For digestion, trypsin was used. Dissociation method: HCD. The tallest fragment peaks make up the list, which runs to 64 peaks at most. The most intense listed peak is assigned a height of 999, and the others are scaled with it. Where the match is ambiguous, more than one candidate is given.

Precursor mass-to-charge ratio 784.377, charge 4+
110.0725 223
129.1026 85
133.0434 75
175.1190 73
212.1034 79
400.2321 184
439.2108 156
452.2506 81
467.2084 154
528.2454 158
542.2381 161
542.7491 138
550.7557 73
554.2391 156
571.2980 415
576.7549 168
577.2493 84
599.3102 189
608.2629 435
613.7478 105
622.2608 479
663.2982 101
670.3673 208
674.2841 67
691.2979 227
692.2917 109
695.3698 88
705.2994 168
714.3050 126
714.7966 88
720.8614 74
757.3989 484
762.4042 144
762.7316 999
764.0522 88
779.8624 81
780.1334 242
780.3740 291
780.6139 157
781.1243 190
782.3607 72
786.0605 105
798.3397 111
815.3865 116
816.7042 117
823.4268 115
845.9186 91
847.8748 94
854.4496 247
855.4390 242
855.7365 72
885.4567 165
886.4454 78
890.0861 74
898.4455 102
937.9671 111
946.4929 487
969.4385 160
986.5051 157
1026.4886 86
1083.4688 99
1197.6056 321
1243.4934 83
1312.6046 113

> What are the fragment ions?
175.1190 → y1 +R
400.2321 → y3 +PQ
571.2980 → y5 +GN
670.3673 → y6 +V
757.3989 → y7 +S
885.4567 → y8 +Q
986.5051 → y9 +T
1197.6056 → y11 +PN
599.3102 → y11++
1312.6046 → y12 +D
720.8614 → y13++ +K
854.4496 → y16++ +PAV
946.4929 → y18++ +PS
1026.4886 → y19++ +C[Carbamidomethyl]
764.0522 → y21+++ +TH
815.3865 → y23+++ +PG
890.0861 → y25+++ +SH
467.2084 → b4
554.2391 → b5 +S
691.2979 → b6 +H
1083.4688 → b10
542.2381 → b10++
1243.4934 → b11 +C[Carbamidomethyl]
622.2608 → b11++
714.3050 → b13++ +PS
798.3397 → b15++ +PA
847.8748 → b16++ +V
969.4385 → b18++ +KD
845.9186 → y16-NH3++
937.9671 → y18-NH3++
613.7478 → b11-NH3++
705.2994 → b13-H2O++
439.2108 → a4
663.2982 → a6
779.8624 → precursor-H2O++++
212.1034 → int. PN
452.2506 → int. PSPAV
528.2454 → int. PNTQS
110.0725 → H immonium
133.0434 → C(cam) immonium

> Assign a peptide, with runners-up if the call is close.
[Gln->pyro-Glu]-QAFHSHPGTHC[Carbamidomethyl]PSPAVKDPNTQSVGNPQR
Estimated confidence: near certain, 99%
Alternatives: -